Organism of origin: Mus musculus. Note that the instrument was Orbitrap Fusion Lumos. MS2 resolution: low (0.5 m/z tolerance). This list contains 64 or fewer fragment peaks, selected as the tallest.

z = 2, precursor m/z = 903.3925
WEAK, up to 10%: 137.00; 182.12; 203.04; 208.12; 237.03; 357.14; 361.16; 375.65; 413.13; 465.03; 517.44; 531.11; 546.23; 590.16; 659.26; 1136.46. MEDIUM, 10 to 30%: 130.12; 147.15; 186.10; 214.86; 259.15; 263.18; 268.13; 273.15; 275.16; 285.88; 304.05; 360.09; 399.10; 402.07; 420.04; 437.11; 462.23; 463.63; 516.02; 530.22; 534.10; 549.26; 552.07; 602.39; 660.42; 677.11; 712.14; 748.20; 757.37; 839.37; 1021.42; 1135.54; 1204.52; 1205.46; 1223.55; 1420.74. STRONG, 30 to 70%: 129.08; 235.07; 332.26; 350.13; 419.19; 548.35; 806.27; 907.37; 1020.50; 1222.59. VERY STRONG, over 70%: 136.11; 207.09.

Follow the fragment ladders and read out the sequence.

Taking the precursor at m/z 903.3925 with its charge of 2+, we get a neutral mass of 1804.770 Da.

y ions, from the C-terminus, starting at water plus a proton (19.018):
y1 147.15: +128.13 = K/Q
y2 275.16: +128.01 = K/Q
y3 332.26: +57.10 = G
y4 419.19: +86.93 = S
y5 548.35: +129.16 = E
y7 806.27: +257.92 = a mass that would fit E + E
y8 907.37: +101.10 = T
y9 1020.50: +113.13 = L/I
y10 1135.54: +115.04 = D
y11 1222.59: +87.05 = S
From the last y ion to the whole peptide (MH+): 583.19 = an unassigned stretch

From a start of one proton (1.007), the b ions read from the N-terminal end:
b? 235.07: +234.06 = an unassigned stretch
b? 437.11: +202.04 = perhaps A + M, or C + V, or D + S, or T + T (order unknown)

The complement of y 1222.59 lies 147.09 from b 437.11: a mass that would fit F, or M(+15.99)

Putting the steps together: <gap 234.06><gap 202.04><gap 147.09>SDLT<gap 257.92>ESG(K/Q)(K/Q). This is not a full sequence. L stands for leucine or isoleucine, which have the same mass.

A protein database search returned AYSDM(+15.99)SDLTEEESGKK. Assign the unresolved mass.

AY accounts for the 234.06 gap (calc. 234.100).
SD accounts for the 202.04 gap (calc. 202.059).
M(+15.99) accounts for the 147.09 gap (calc. 147.035).
EE accounts for the 257.92 gap (calc. 258.085).
Calculated mass 1804.767 Da; observed 1804.770 Da.

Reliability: 0.99
Ion assignments: y1-H2O (129.08), imm. Y (136.11), y1 (147.15), a2 (207.09), b2 (235.07), y2 (275.16), b3-H2O (304.05), y3 (332.26), y4 (419.19), y4 M+1 (420.04), b4 (437.11), y5 (548.35), y5 M+1 (549.26), y7 (806.27), y8 (907.37), y9 (1020.50), y9 M+1 (1021.42), y10 (1135.54), y10 M+1 (1136.46), y11-H2O (1204.52), y11 (1222.59), y11 M+1 (1223.55)